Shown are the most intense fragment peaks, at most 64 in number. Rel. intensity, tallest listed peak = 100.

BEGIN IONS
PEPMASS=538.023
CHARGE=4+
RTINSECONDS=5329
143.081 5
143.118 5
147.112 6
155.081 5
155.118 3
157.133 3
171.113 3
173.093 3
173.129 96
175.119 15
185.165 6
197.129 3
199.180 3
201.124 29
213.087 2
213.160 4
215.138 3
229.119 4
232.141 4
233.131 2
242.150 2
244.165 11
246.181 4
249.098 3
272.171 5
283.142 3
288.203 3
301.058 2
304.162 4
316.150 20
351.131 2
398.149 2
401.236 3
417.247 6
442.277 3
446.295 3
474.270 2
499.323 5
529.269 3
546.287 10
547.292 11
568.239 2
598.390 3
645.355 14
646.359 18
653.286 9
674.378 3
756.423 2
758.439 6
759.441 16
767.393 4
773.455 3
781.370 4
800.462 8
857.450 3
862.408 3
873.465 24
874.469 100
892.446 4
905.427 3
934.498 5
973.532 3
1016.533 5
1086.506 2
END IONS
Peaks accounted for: y1 +R = 175.119 | y2 +E = 304.162 | y5 +DAY = 653.286 | y6 +K = 781.370 | y9 +AAY = 1086.506
Interpretation: TNEQIHQLVAAYKDAYER
Conf.: 90%
Modified residues: none
Explained intensity: 6%
Bond coverage: 5 of 17
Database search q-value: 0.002
Probable second peptide in the scan: TVDLVELER (2+, m/z 537.30): b2 = 201.124 | b3 = 316.150 | y3 = 417.247 | y4 = 546.287 | y5 = 645.355 | y6 = 758.439 | y7 = 873.465

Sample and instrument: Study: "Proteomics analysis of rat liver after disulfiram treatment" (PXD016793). The sample was sourced from Rattus norvegicus. Recorded for this sample: strain: Sprague-Dawley; material: liver; treatment: none (standard diet alone); dose: 0 mg/kg body weight; medium: standard diet; time: 12 weeks. Proteolytic enzyme: trypsin. Peptides were fragmented with HCD and the spectra were recorded on Q Exactive.